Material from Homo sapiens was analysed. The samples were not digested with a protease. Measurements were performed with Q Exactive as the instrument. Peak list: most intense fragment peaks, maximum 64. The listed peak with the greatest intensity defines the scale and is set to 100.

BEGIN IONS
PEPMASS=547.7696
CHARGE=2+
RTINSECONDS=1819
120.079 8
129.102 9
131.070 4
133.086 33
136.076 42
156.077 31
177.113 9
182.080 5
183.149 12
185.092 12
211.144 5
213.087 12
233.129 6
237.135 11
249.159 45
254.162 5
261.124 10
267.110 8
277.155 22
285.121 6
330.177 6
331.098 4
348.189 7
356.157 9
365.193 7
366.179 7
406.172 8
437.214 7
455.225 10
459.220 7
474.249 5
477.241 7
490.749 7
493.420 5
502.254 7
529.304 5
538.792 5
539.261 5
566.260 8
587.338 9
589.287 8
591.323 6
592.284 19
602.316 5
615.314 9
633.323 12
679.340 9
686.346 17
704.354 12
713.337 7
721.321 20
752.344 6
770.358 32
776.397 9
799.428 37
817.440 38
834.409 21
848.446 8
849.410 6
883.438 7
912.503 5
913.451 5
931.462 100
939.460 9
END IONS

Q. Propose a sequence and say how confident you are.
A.
1) YPLEHVAEH, probability 99%

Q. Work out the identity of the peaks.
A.
y1: 156.077
y2: 285.121
y3: 356.157
y4: 455.225
y5: 592.284
y6: 721.321
y7: 834.409
y8: 931.462
b2: 261.124
b8: 939.460
y2-H2O: 267.110
y4-H2O: 437.214
y8-H2O: 913.451
a2: 233.129
int EHV: 366.179
Imm-Y: 136.076
Probably co-isolated: DPIGGHIHSY (2+), giving y1 182.080, b2 213.087, y3 406.172, y6 713.337, y7 770.358, y8 883.438